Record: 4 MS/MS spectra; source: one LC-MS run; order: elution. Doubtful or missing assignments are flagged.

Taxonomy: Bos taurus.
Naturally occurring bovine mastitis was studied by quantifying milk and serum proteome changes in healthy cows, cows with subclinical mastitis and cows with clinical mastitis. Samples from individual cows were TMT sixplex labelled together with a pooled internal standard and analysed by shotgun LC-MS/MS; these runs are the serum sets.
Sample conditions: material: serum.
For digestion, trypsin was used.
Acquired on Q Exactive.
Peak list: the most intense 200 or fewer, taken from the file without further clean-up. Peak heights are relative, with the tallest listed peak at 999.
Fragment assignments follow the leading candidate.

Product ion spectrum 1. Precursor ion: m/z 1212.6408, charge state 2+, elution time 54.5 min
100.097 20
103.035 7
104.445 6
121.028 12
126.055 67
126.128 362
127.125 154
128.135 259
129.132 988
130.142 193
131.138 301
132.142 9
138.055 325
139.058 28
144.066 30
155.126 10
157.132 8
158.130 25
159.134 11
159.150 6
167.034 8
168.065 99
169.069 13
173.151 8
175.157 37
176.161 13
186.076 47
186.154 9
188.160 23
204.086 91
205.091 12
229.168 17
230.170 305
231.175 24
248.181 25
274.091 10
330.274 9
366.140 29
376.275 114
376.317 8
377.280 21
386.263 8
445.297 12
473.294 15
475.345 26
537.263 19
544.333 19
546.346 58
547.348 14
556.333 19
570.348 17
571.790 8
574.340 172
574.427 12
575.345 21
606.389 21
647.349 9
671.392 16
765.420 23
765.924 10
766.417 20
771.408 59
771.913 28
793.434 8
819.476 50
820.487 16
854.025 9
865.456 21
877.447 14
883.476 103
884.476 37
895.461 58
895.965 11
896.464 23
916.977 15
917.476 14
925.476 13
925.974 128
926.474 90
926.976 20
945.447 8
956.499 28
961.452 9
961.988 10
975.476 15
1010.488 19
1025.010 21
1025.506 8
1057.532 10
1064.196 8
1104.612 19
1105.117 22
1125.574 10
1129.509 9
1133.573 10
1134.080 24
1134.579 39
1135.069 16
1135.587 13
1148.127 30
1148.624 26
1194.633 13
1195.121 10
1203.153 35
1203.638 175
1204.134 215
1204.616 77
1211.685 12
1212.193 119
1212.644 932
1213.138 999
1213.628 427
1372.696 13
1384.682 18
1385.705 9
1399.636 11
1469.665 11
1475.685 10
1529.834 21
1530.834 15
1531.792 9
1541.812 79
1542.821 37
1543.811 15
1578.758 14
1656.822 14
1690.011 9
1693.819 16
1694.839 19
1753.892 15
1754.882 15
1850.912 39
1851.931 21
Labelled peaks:
  376.275 y1 +K[TMT6plex]
  475.345 y2 +V
  606.389 y3 +M
  895.461 y5 +EC[Carbamidomethyl]
  1010.488 y6 +D
  1541.812 y9 +SSK[TMT6plex]
  771.408 y9++
  1656.822 y10 +D
  1753.892 y11 +P
  877.447 y11++
  925.974 y12++ +P
  1104.612 y13++ +K[TMT6plex]
  1148.127 y14++ +S
  574.340 b3 +ESK[TMT6plex]
  671.392 b4 +P
  883.476 b6 +PD
  1057.532 b8 +SS
  1529.834 b10 +K[TMT6plex]D
  765.420 b10++
  975.476 b13++ +EC[Carbamidomethyl]M
  1025.010 b14++ +V
  916.977 y12-H2O++
  556.333 b3-H2O
  865.456 b6-H2O
  546.346 a3
  1203.638 parent-H2O++
  1212.644 parent++
  445.297 SK[TMT6plex] internal
  473.294 K[TMT6plex]D internal
  230.170 whole tag
  126.128 reporter
  127.125 reporter
  128.135 reporter
  129.132 reporter
  130.142 reporter
  131.138 reporter
  132.142 reporter 13C
  231.175 whole tag 13C
  377.280 y1 13C
  547.348 a3 13C
  575.345 b3 13C
  765.924 b10++ 13C
  771.913 y9++ 13C
  884.476 b6 13C
  896.464 y5 13C
  917.476 y12-H2O++ 13C
  926.474 y12++ 13C
  926.976 y12++ 13C2
  1025.506 b14++ 13C
  1105.117 y13++ 13C
  1148.624 y14++ 13C
  1204.134 parent-H2O++ 13C
  1213.138 parent++ 13C
  1530.834 b10 13C
  1542.821 y9 13C
  1754.882 y11 13C
Best candidate: ESK[TMT6plex]PPDSSK[TMT6plex]DEC[Carbamidomethyl]MVK[TMT6plex]
Certainty: near certain, 99%
Could also be: none

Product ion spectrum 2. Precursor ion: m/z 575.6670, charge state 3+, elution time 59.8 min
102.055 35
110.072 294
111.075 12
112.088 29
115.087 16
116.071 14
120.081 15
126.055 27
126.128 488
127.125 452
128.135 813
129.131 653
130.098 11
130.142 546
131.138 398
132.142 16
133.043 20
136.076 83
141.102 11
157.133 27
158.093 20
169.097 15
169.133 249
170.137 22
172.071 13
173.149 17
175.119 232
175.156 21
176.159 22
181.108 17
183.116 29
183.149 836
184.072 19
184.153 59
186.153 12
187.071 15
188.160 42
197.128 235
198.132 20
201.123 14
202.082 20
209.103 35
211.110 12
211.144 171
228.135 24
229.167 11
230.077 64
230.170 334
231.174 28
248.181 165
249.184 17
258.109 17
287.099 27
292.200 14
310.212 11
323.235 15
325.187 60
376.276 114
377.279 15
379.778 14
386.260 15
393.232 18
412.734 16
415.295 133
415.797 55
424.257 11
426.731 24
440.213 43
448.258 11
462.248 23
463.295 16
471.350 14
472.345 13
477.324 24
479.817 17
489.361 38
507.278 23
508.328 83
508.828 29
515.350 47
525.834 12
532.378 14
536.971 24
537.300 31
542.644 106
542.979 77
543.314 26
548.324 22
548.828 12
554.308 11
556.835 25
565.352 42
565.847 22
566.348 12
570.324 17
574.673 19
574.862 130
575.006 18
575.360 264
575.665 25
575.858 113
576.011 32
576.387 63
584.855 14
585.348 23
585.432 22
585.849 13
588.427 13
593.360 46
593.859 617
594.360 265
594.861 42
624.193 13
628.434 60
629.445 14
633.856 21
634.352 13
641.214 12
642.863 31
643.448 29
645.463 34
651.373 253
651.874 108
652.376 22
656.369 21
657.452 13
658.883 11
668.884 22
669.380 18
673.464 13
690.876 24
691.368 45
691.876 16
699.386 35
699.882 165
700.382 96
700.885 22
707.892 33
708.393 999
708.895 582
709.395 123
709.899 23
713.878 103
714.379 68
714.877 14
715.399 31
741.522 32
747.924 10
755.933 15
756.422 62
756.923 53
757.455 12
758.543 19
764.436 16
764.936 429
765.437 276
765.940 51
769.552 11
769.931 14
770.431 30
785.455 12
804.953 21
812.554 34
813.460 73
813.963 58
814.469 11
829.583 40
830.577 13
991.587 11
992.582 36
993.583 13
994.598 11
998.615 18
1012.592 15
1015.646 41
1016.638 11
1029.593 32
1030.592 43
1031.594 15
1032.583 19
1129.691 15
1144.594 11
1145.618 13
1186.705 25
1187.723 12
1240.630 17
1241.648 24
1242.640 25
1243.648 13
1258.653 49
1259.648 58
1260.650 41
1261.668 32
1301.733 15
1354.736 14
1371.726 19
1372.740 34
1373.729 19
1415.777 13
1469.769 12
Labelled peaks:
  175.119 y1 +R
  532.378 y2 +K[TMT6plex]
  645.463 y3 +L
  323.235 y3++
  758.543 y4 +I
  379.778 y4++
  829.583 y5 +A
  415.295 y5++
  479.817 y6++ +E
  1015.646 y7 +G
  508.328 y7++
  1129.691 y8 +N
  565.352 y8++
  1186.705 y9 +G
  593.859 y9++
  1301.733 y10 +D
  651.373 y10++
  1415.777 y11 +N
  708.393 y11++
  764.936 y12++ +I
  813.460 y13++ +P
  542.644 y13+++
  197.128 b2 +VP
  310.212 b3 +I
  424.257 b4 +N
  158.093 y1-NH3
  515.350 y2-NH3
  628.434 y3-NH3
  741.522 y4-NH3
  812.554 y5-NH3
  998.615 y7-NH3
  556.835 y8-NH3++
  584.855 y9-H2O++
  585.348 y9-NH3++
  642.863 y10-NH3++
  699.386 y11-H2O++
  699.882 y11-NH3++
  755.933 y12-H2O++
  756.422 y12-NH3++
  804.953 y13-NH3++
  292.200 b3-H2O
  169.133 a2
  575.665 parent+++
  172.071 GN internal
  183.149 PI-CO internal
  187.071 GE internal
  202.082 ND-CO internal
  211.144 PI internal
  228.135 IN internal
  230.077 ND internal
  258.109 GEA internal
  287.099 NDG internal
  325.187 PIN internal
  440.213 PIND internal
  471.350 LK[TMT6plex] internal
  102.055 imm(E)
  112.088 imm(R-NH3)
  230.170 whole tag
  126.128 reporter
  127.125 reporter
  128.135 reporter
  129.131 reporter
  130.142 reporter
  131.138 reporter
  132.142 reporter 13C
  170.137 a2 13C
  184.153 PI-CO internal 13C
  198.132 b2 13C
  231.174 whole tag 13C
  415.797 y5++ 13C
  508.828 y7++ 13C
  542.979 y13+++ 13C
  543.314 y13+++ 13C2
  585.849 y9-NH3++ 13C
  594.360 y9++ 13C
  594.861 y9++ 13C2
  651.874 y10++ 13C
  652.376 y10++ 13C2
  700.382 y11-NH3++ 13C
  700.885 y11-NH3++ 13C2
  708.895 y11++ 13C
  709.395 y11++ 13C2
  709.899 y11++ 13C3
  756.923 y12-NH3++ 13C
  765.437 y12++ 13C
  765.940 y12++ 13C2
  813.963 y13++ 13C
  814.469 y13++ 13C2
Best candidate: VPINDGNGEAILK[TMT6plex]R
Certainty: near certain, 99%
Could also be: none

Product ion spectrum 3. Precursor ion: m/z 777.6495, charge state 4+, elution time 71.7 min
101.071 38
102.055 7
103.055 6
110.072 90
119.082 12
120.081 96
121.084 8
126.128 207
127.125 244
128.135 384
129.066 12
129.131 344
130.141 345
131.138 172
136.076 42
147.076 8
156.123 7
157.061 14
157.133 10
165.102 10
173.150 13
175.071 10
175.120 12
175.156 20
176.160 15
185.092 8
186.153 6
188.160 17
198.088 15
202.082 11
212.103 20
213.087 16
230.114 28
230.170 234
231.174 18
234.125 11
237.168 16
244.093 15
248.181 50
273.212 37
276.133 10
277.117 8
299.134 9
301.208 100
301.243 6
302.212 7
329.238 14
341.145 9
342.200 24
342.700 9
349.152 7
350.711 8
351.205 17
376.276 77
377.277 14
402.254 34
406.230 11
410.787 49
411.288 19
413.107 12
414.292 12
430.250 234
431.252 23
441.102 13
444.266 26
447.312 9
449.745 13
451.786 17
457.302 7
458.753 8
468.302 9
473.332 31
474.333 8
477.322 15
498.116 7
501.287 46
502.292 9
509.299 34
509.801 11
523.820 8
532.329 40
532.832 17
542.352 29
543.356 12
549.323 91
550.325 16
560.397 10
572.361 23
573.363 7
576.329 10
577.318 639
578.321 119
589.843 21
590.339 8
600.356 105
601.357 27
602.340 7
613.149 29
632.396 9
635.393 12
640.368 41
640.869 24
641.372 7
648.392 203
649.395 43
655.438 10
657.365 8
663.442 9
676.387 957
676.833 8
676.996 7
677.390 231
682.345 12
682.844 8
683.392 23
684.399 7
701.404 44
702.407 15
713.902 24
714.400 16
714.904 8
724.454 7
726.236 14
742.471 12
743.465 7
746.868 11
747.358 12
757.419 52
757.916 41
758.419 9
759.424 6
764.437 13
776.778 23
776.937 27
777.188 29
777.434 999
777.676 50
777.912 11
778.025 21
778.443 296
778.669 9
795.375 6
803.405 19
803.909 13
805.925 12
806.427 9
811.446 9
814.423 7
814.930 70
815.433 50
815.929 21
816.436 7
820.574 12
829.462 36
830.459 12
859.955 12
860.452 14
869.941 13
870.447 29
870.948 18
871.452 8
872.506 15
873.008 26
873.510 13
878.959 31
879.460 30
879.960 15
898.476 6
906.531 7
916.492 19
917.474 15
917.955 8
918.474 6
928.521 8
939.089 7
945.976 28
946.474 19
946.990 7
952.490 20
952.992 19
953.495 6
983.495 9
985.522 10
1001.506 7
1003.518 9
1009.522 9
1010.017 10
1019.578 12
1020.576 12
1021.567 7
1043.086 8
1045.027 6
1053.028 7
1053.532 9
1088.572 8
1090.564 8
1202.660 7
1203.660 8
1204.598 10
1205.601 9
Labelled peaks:
  376.276 y1 +K[TMT6plex]
  820.574 y3 +SK[TMT6plex]
  410.787 y3++
  468.302 y4++ +D
  532.329 y5++ +Q
  589.843 y6++ +D
  640.368 y7++ +T
  713.902 y8++ +F
  757.419 y9++ +S
  814.930 y10++ +N[Deamidated]
  878.959 y11++ +Q
  952.490 y12++ +F
  1009.522 y13++ +N
  1053.028 y14++ +S
  329.238 b1 +[TMT6plex]-V
  444.266 b2 +D
  501.287 b3 +G
  600.356 b4 +V
  701.404 b5 +T
  829.462 b6 +Q
  916.492 b7 +S
  1003.518 b8 +S
  1090.564 b9 +S
  1204.598 b10 +N
  523.820 y5-NH3++
  805.925 y10-H2O++
  870.447 y11-NH3++
  683.392 b5-H2O
  811.446 b6-H2O
  898.476 b7-H2O
  985.522 b8-H2O
  301.243 a1
  572.361 a4
  349.152 SNF internal
  101.071 imm(Q)
  120.081 imm(F)
  230.170 whole tag
  126.128 reporter
  127.125 reporter
  128.135 reporter
  129.131 reporter
  130.141 reporter
  131.138 reporter
  121.084 imm(F) 13C
  231.174 whole tag 13C
  377.277 y1 13C
  411.288 y3++ 13C
  502.292 b3 13C
  532.832 y5++ 13C
  573.363 a4 13C
  590.339 y6++ 13C
  601.357 b4 13C
  640.869 y7++ 13C
  641.372 y7++ 13C2
  684.399 b5-H2O 13C
  702.407 b5 13C
  714.400 y8++ 13C
  714.904 y8++ 13C2
  757.916 y9++ 13C
  758.419 y9++ 13C2
  806.427 y10-H2O++ 13C
  815.433 y10++ 13C
  815.929 y10++ 13C2
  816.436 y10++ 13C3
  830.459 b6 13C
  870.948 y11-NH3++ 13C
  871.452 y11-NH3++ 13C2
  879.460 y11++ 13C
  879.960 y11++ 13C2
  952.992 y12++ 13C
  953.495 y12++ 13C2
  1010.017 y13++ 13C
  1053.532 y14++ 13C
  1205.601 b10 13C
Best candidate: [TMT6plex]-VDGVTQSSSNFQN[Deamidated]SFTDQDSK[TMT6plex]K[TMT6plex]
Certainty: near certain, 98%
Could also be: none

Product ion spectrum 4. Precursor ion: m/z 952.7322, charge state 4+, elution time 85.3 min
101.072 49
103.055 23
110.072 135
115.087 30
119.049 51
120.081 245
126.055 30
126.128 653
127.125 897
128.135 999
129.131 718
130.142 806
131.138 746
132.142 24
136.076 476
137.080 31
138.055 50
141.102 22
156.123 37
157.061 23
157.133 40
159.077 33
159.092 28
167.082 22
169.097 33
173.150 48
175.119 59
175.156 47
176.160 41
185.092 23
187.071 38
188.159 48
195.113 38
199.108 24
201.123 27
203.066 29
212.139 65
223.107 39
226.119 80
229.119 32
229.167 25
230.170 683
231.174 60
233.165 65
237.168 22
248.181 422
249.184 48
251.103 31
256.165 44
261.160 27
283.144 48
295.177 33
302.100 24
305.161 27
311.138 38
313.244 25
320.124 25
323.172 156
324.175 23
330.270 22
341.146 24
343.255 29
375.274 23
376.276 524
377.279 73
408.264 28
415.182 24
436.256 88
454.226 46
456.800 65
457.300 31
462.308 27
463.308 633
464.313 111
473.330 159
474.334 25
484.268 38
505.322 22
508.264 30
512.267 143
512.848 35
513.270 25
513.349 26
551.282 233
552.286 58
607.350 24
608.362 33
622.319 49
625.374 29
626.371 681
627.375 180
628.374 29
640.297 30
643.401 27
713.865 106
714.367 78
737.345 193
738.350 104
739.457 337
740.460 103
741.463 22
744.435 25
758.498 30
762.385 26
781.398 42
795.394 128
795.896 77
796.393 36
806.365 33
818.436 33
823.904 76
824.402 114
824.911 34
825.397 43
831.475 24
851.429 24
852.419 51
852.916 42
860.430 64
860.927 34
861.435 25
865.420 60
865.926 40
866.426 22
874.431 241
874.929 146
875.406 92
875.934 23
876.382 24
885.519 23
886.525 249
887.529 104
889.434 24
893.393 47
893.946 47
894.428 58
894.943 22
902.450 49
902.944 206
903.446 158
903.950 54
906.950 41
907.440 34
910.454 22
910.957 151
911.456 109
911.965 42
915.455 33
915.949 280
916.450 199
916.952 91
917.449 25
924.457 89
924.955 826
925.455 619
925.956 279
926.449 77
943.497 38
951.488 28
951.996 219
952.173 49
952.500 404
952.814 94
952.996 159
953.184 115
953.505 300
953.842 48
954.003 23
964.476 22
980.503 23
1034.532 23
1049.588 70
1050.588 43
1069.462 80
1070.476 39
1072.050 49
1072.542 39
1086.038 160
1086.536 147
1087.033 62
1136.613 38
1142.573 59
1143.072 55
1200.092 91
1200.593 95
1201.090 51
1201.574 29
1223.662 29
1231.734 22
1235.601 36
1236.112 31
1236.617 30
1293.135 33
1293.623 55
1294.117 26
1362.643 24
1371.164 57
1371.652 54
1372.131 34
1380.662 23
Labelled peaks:
  376.276 y1 +K[TMT6plex]
  463.308 y2 +S
  626.371 y3 +Y
  739.457 y4 +L
  886.525 y5 +F
  1049.588 y6 +Y
  1136.613 y7 +S
  1223.662 y8 +S
  980.503 y15++
  824.911 y25++++
  512.267 b3 +[TMT6plex]-N[Ammonia-loss]GQ
  1069.462 b8
  713.865 b9++ +K[TMT6plex]
  795.394 b10++ +Y
  823.904 b11++ +G
  874.431 b12++ +T
  924.955 b13++ +T
  1086.038 b16++ +PPQ
  1142.573 b17++ +L
  1200.092 b18++ +D
  1235.601 b19++ +A
  1293.135 b20++ +D
  608.362 y3-H2O
  865.420 b12-H2O++
  915.949 b13-H2O++
  964.476 b14-H2O++
  1371.164 b22-H2O++
  484.268 a3
  159.077 GT internal
  187.071 DA internal
  195.113 PP internal
  199.108 TP internal
  201.123 LD-CO internal
  203.066 DS internal
  223.107 SY-CO internal
  226.119 QP internal
  229.119 LD internal
  233.165 FL-CO internal
  251.103 SY internal
  261.160 FL internal
  283.144 YF-CO internal
  302.100 DAD internal
  311.138 YF internal
  323.172 PPQ internal
  415.182 LDAD internal
  436.256 PPQL internal
  454.226 PQLD internal
  551.282 PPQLD internal
  622.319 PPQLDA internal
  640.297 PQLDAD internal
  101.072 imm(Q)
  120.081 imm(F)
  136.076 imm(Y)
  230.170 whole tag
  126.128 reporter
  127.125 reporter
  128.135 reporter
  129.131 reporter
  130.142 reporter
  131.138 reporter
  132.142 reporter 13C
  137.080 imm(Y) 13C
  231.174 whole tag 13C
  324.175 PPQ internal 13C
  377.279 y1 13C
  464.313 y2 13C
  513.270 b3 13C
  552.286 PPQLD internal 13C
  627.375 y3 13C
  628.374 y3 13C2
  714.367 b9++ 13C
  740.460 y4 13C
  741.463 y4 13C2
  795.896 b10++ 13C
  796.393 b10++ 13C2
  824.402 b11++ 13C
  865.926 b12-H2O++ 13C
  866.426 b12-H2O++ 13C2
  874.929 b12++ 13C
  887.529 y5 13C
  916.450 b13-H2O++ 13C
  916.952 b13-H2O++ 13C2
  917.449 b13-H2O++ 13C3
  925.455 b13++ 13C
  925.956 b13++ 13C2
  926.449 b13++ 13C3
  1050.588 y6 13C
  1086.536 b16++ 13C
  1087.033 b16++ 13C2
  1143.072 b17++ 13C
  1200.593 b18++ 13C
  1201.090 b18++ 13C2
  1236.112 b19++ 13C
  1236.617 b19++ 13C2
Best candidate: [TMT6plex]-N[Ammonia-loss]GQPESEDK[TMT6plex]YGTTPPQLDADSSYFLYSK[TMT6plex]
Certainty: toss-up, 50%
Could also be: [TMT6plex]-NGQ[Ammonia-loss]PESEDK[TMT6plex]YGTTPPQLDADSSYFLYSK[TMT6plex] (long shot, 20%); none of these (long shot, 30%)
The fragments leave the site open.